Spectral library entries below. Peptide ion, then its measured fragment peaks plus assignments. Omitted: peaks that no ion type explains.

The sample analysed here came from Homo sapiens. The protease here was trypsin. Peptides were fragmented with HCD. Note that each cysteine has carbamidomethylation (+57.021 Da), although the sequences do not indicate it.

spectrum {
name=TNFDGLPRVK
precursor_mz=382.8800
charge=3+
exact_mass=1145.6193
    120.081	49 "immonium F"
    129.102	8 "y1-H2O"
    130.086	5 "y1-NH3"
    147.113	7 "y1"
    188.103	3 "a2"
    198.087	3 "b2-H2O"
    199.071	7 "b2-NH3"
    216.098	18 "b2"
    234.123	12 "internal NF-CO"
    235.107	7 "internal FD-CO"
    250.171	17 "y4 2+"
    254.161	6 "internal PR"
    262.118	4 "internal NF"
    263.102	10 "internal FD"
    306.713	2 "y5 2+"
    320.124	16 "internal FDG"
    335.223	12 "y6 2+"
    392.738	7 "y7 2+"
    402.283	4 "y3"
    466.271	8 "y8 2+"
    481.323	4 "y4-H2O"
    482.307	6 "y4-NH3"
    499.334	100 "y4"
    514.780	9 "y9-NH3 2+"
    518.186	2 "b5-NH3"
    523.294	3 "y9 2+"
    612.419	4 "y5"
    652.409	2 "y6-NH3"
    669.440	37 "y6"
    766.451	3 "y7-H2O"
    784.466	25 "y7"
}
Estimated confidence: 0.99

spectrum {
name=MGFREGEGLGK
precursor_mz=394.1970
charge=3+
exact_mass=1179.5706
    102.055	6 "immonium E"
    104.053	51 "immonium M"
    120.081	42 "immonium F"
    129.102	51 "y1-H2O"
    130.086	24 "y1-NH3"
    147.113	33 "y1"
    159.076	13 "internal EG-CO"
    186.123	12 "y2-H2O"
    187.071	4 "internal EG"
    187.107	5 "y2-NH3"
    204.134	32 "y2"
    374.240	8 "y4"
    414.709	4 "y8-NH3 2+"
    423.228	3 "y8 2+"
    496.761	12 "y9 2+"
    516.264	6 "y10-H2O 2+"
    525.271	100 "y10 2+"
}
Estimated confidence: 0.99